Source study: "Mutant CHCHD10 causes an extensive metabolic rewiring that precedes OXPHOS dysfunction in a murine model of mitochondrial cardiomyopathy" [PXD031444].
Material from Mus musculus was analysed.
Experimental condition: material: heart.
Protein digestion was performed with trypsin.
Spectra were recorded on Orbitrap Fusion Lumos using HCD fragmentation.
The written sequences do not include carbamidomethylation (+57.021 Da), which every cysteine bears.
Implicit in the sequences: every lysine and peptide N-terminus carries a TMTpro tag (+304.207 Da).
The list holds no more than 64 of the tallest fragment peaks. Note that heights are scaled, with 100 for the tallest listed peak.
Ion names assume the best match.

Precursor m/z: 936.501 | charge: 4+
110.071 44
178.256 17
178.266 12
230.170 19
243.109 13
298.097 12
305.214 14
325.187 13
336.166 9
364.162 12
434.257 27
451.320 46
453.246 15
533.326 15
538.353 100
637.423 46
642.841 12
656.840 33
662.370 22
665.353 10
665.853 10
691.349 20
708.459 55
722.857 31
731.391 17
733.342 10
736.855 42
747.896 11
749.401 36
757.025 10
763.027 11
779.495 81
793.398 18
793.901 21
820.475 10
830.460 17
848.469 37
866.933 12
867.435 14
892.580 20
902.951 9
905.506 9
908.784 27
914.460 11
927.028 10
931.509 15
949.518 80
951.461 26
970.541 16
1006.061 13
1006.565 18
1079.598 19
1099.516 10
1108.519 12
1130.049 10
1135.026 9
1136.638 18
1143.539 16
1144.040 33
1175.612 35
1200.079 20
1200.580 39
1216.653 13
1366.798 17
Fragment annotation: none
Ranking: no peptide assigned
Precursor neutral mass: 3741.975 Da